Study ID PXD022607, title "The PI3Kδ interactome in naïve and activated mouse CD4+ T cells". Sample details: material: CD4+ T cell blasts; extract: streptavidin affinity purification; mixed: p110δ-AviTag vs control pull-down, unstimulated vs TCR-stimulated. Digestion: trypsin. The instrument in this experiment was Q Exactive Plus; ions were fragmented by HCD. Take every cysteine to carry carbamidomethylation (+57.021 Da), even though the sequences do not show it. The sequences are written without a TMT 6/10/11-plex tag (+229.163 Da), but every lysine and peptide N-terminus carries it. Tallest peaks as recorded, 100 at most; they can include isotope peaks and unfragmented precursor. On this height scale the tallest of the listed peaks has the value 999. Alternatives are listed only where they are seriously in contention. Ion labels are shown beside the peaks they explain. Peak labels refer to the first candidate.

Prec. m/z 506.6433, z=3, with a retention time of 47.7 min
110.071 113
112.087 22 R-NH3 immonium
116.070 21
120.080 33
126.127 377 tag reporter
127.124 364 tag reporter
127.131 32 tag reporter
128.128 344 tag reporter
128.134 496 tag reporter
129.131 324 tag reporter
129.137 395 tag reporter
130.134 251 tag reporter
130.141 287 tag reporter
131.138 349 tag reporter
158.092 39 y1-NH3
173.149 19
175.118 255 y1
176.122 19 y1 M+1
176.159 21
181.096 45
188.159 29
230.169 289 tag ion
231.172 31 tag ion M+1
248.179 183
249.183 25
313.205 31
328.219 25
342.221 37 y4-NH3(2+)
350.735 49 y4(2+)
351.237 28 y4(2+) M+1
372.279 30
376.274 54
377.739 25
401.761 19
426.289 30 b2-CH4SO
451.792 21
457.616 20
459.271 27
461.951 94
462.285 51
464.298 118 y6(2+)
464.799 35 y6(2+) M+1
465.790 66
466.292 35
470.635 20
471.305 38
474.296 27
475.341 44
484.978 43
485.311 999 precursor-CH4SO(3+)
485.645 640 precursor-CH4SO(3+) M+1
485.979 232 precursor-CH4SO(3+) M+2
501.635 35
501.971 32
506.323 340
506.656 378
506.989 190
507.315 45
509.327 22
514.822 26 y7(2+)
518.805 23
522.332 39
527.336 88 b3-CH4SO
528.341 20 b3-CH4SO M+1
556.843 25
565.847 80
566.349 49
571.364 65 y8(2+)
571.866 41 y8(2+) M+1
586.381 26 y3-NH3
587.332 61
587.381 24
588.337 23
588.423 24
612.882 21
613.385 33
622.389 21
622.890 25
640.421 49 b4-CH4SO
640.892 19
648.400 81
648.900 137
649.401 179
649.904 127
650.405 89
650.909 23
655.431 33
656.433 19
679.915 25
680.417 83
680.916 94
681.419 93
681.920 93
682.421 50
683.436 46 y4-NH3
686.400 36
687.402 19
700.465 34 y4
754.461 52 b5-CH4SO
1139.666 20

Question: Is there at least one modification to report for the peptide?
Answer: Yes, namely oxidation on M1.

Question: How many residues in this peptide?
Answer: 9 residues in total.

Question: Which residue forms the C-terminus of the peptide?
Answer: R (arginine).

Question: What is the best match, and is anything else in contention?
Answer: M[+15.9949]LTINPAKR, probability 0.99